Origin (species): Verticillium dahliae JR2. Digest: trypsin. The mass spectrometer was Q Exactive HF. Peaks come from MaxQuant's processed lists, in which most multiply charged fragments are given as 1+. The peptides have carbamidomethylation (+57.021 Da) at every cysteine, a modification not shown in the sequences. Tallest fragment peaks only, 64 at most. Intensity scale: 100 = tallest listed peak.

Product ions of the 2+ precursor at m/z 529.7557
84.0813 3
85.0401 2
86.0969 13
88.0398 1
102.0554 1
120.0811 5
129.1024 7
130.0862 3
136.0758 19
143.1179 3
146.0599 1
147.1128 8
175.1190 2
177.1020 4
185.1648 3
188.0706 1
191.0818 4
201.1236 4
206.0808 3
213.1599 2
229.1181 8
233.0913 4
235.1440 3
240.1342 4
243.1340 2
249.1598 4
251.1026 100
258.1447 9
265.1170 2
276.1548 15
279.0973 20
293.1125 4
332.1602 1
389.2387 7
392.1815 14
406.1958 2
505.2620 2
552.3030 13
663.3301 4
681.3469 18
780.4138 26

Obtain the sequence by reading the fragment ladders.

From precursor m/z 529.7557 and charge 2+, the neutral mass comes to 1057.497 Da.

The y ions, taken from the C-terminus, build up from water plus a proton (19.018):
y1 147.1128: +128.0950 = K
y2 276.1548: +129.0420 = E
y3 389.2387: +113.0839 = L/I
y4 552.3030: +163.0643 = Y
y5 681.3469: +129.0439 = E
y6 780.4138: +99.0669 = V
Subtracting the last y ion from MH+: 278.09 = a gap (could be D + Y, or F + M, or M + M(+15.99), in either order)

So far the sequence reads [gap 278.09]VEYLEK, with masses in place of the unread parts. I and L are not distinguished.

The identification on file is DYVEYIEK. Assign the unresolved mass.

DY accounts for the 278.09 gap (calc. 278.090).
Total: 1057.497 Da calculated, 1057.497 Da from the precursor.

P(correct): 99%
Labelled peaks: a2 251.10, y6 780.41, b2 279.10, imm. Y 136.08, y5 681.35, y2 276.15, internal YVE 392.18, imm. L/I 86.10, y4 552.30, y2-18 258.14, y1 147.11, internal VE 229.12, y1-18 129.10, y3 389.24, internal EY 293.11, internal VE-28 201.12, y5-18 663.33, imm. K-17 84.08, y1-17 130.09, internal IE 243.13, internal EY-28 265.12, internal EYI 406.20, internal VEYI 505.26, a1 88.04, imm. E 102.06